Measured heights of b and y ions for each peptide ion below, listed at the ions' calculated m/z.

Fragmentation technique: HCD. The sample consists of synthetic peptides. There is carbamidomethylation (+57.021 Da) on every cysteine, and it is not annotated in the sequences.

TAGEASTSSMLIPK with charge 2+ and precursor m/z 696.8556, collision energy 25
m=173.092 i=24 b2
m=230.114 i=14 b3
m=244.166 i=100 y2
m=357.250 i=5 y3
m=359.156 i=20 b4
m=775.438 i=16 y7
m=876.486 i=21 y8
m=963.518 i=42 y9
m=1034.555 i=46 y10
m=1036.462 i=7 b11
m=1149.546 i=15 b12
m=1220.619 i=30 y12

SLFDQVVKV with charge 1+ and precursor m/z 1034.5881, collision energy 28
m=201.123 i=11 b2
m=246.181 i=16 y2
m=345.250 i=14 y3
m=444.318 i=20 y4
m=463.219 i=16 b4
m=572.377 i=14 y5
m=591.277 i=50 b5
m=690.346 i=100 b6
m=789.414 i=30 b7

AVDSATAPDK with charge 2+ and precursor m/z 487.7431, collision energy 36
m=147.113 i=16 y1
m=171.113 i=24 b2
m=262.140 i=13 y2
m=286.140 i=5 b3
m=359.193 i=100 y3
m=430.230 i=20 y4
m=531.277 i=13 y5
m=602.314 i=10 y6
m=689.346 i=17 y7
m=804.373 i=43 y8